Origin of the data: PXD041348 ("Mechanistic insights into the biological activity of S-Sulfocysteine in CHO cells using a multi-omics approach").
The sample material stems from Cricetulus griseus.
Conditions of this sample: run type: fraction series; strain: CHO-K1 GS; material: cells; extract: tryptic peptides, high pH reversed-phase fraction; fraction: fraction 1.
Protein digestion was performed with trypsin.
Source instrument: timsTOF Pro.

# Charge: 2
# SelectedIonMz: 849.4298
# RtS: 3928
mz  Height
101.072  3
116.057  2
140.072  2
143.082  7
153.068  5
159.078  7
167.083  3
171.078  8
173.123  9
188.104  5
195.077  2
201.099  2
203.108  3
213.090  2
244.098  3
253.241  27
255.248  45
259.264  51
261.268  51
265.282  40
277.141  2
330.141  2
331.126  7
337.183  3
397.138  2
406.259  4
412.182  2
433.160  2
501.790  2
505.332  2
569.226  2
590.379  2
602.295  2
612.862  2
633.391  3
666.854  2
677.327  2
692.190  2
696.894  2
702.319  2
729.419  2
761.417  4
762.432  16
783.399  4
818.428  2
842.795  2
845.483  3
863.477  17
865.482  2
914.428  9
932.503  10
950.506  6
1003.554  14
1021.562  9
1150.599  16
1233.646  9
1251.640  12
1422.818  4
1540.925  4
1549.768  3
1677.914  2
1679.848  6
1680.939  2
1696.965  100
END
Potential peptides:
1. (+304.21)-TVQETSAETVNTN	confident, 99%
Modifications: a TMTpro tag on the N-terminus; Calculated monoisotopic mass: 1696.8440 Da; Precursor mass error: +0.6 ppm; Share of listed intensity explained: 23%; Backbone bonds with an ion: 9 of 12; Residues whose order the peaks leave open: V10-N13
Fragment matches: [(406.259, "b1"), (505.332, "b2"), (633.391, "b3"), (762.432, "b4"), (863.477, "b5"), (950.506, "b6"), (1021.562, "b7"), (1150.599, "b8"), (1251.640, "b9"), (330.141, "y3-H2O"), (331.126, "y3-NH3"), (845.483, "b5-H2O"), (932.503, "b6-H2O"), (1003.554, "b7-H2O"), (1233.646, "b9-H2O"), (101.072, "imm Q")]